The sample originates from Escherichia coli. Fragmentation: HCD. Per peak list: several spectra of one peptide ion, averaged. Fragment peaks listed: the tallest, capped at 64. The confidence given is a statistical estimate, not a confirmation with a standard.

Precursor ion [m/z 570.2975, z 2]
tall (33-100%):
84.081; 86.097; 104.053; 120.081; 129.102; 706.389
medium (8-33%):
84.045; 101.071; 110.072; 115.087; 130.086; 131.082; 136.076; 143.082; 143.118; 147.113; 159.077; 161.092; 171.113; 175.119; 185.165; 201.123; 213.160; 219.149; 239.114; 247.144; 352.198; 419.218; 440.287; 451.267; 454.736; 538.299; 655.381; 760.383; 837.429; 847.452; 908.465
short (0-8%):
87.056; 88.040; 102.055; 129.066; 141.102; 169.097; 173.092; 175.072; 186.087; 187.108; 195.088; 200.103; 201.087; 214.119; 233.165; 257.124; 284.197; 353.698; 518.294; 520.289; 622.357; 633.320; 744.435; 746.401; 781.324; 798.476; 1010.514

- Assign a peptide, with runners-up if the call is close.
  THLVSPAMAAAA [0.99]

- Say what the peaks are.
  161.092 y2, 239.114 b2, 352.198 b3, 451.267 b4, 538.299 b5, 706.389 b7, 353.698 b7++, 837.429 b8, 419.218 b8++, 908.465 b9, 454.736 b9++, 143.082 y2-H2O, 214.119 y3-H2O, 520.289 b5-H2O, 141.102 internal-PA-CO, 169.097 internal-PA, 185.165 internal-LV-CO, 187.108 internal-VS, 213.160 internal-LV, 86.097 Imm-L/I, 104.053 Imm-M, 110.072 Imm-H

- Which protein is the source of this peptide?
  3-isopropylmalate dehydratase large subunit (leuC, P0A6A6), residues 442 to 453.

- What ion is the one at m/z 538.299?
  That's b5 at m/z 538.299, in other words the first 5 residues (THLVS), charge 1+.

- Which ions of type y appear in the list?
  y2.